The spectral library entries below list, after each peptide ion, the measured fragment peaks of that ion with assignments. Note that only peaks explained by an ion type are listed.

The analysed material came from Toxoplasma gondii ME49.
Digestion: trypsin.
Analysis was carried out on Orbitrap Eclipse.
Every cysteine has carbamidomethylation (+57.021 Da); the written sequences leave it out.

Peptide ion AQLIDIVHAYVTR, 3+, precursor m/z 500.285
(746.396,10000) <y6>; (609.337,5854) <y5>; (845.465,5737) <y7>; (200.103,5469) <b2>; (1073.575,5278) <y9>
(373.702,4915) <y6^2+>; (537.292,4673) <y9^2+>; (342.203,4363) <int(LID)>; (650.375,3723) <y11^2+>; (183.076,3457) <b2-NH3>
(593.835,3335) <y10^2+>; (199.180,2759) <int(LI-CO)>; (423.236,1704) <y7^2+>; (229.118,1602) <int(ID)>; (705.892,1589) <y12-NH3^2+>
(958.547,1532) <y8>; (479.778,1401) <y8^2+>; (110.071,1367) <imm H>; (175.119,1107) <y1>; (201.123,1066) <int(VT)>
(227.176,1047) <int(LI)>; (313.187,939) <b3>; (455.288,665) <int(LIDI)>; (375.235,555) <y3>; (276.167,454) <y2>
(441.270,454) <int(IDIV)>; (209.104,401) <int(HA)>; (237.134,401) <int(VH)>; (172.107,376) <a2>; (259.141,361) <y2-NH3>
(185.164,349) <int(IV-CO)>; (136.076,325) <imm Y>; (729.373,317) <y6-NH3>; (213.160,295) <int(IV)>; (465.244,292) <int(DIVH)>
(328.186,265) <int(DIV)>
ID confidence: 99%

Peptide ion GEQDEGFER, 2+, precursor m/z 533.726
(752.320,10000) <y6>; (508.251,8091) <y4>; (880.379,6582) <y7>; (431.688,6113) <y7-H2O^2+>; (637.294,5776) <y5>
(159.076,5024) <a2>; (863.351,4585) <y7-NH3>; (187.071,4302) <b2>; (101.071,3694) <imm Q>; (84.044,2455) <imm E-H2O>
(175.119,2424) <y1>; (304.161,2367) <y2>; (451.230,1653) <y3>; (619.284,1420) <y5-H2O>; (102.054,1183) <imm E>
(244.092,1140) <int(QD)>; (862.367,1080) <y7-H2O>; (440.694,655) <y7^2+>; (315.129,614) <b3>; (413.129,577) <b4-NH3>
(432.180,522) <y7-NH3^2+>; (524.721,494) <precursor-H2O^2+>; (120.081,411) <imm F>; (297.120,378) <b3-H2O>; (286.152,358) <y2-H2O>
(287.135,356) <a3>; (430.156,349) <b4>; (734.308,320) <y6-H2O>; (412.145,265) <b4-H2O>
ID confidence: 99%

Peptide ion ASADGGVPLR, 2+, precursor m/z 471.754
(713.394,10000) <y7>; (598.368,7954) <y6>; (385.256,5981) <y3>; (784.431,3848) <y8>; (131.081,3313) <a2>
(175.119,2761) <y1>; (159.076,2722) <b2>; (86.096,2708) <imm L/I>; (541.346,2322) <y5>; (368.229,2085) <y3-NH3>
(212.103,2021) <b3-H2O>; (141.065,1373) <b2-H2O>; (484.322,774) <y4>; (696.374,751) <y7-NH3>; (695.386,705) <y7-H2O>
(187.071,667) <int(AD)>; (158.092,627) <y1-NH3>; (274.105,536) <int(SAD)>; (112.087,526) <imm R-NH3>; (871.456,442) <y9>
(230.078,428) <int(DGG)>; (183.149,414) <int(PL-CO)>; (853.448,405) <y9-H2O>; (211.145,374) <int(PL)>
ID confidence: 99%

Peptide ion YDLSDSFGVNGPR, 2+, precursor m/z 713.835
(1035.487,10000) <y10>; (948.453,5435) <y9>; (279.097,5352) <b2>; (833.428,5239) <y8>; (599.328,4604) <y6>
(1148.571,4368) <y11>; (136.075,3850) <imm Y>; (746.397,3333) <y7>; (120.080,2351) <imm F>; (443.236,1978) <y4>
(1263.602,1926) <y12>; (251.101,1571) <a2>; (542.301,1439) <y5>; (201.123,1360) <int(LS)>
ID confidence: 99%